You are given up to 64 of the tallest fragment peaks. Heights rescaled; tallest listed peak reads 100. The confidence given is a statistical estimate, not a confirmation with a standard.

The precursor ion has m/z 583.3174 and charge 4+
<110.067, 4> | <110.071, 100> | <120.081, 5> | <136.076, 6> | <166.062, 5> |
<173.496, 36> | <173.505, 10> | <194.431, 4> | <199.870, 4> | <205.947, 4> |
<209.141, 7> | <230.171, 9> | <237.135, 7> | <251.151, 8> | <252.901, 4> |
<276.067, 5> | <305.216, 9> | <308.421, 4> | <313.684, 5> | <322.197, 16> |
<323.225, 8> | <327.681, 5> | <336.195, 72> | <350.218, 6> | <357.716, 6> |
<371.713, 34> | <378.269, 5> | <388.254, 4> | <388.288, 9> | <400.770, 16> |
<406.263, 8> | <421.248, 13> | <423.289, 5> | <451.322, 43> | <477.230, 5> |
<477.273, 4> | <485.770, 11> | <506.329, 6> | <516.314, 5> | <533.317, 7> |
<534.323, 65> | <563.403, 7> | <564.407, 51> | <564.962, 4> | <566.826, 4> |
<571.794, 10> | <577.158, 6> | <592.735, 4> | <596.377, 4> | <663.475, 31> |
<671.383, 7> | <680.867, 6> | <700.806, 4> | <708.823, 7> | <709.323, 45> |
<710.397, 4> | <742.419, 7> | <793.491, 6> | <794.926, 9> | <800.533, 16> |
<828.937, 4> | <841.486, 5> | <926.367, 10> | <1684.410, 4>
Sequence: [TMTpro]-TQHAVEGDC[Carbamidomethyl]DIHVLK[TMTpro] - secure
Monoisotopic mass: 2329.2346 Da | Mass error: +2.5 ppm | Share of listed intensity explained: 73% | Backbone bonds with an ion: 12 of 14 | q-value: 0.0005 | Neutral mass: 2329.240 Da
Marked peaks:
110.071,H immonium
209.141,internal HV-28
237.135,internal HV
251.151,internal IH
276.067,internal DC[Carbamidomethyl]
305.216,intact tag
327.681,b3-17^2+
336.195,b3^2+
350.218,internal IHV
371.713,b4^2+
378.269,a1
400.770,y4^2+
406.263,b1
421.248,b5^2+
451.322,y1
485.770,b6^2+
506.329,a2
516.314,b2-18
534.323,b2
564.407,y2
571.794,b8^2+
663.475,y3
671.383,b3
680.867,y9^2+
700.806,b10-17^2+
709.323,b10^2+
742.419,b4
794.926,y11^2+
800.533,y4
841.486,b5

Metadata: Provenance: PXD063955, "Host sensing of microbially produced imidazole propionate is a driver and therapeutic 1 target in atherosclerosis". In terms of species, the sample is from Mus musculus. Protease: trypsin. Fragmentation: HCD; instrument: Orbitrap Fusion.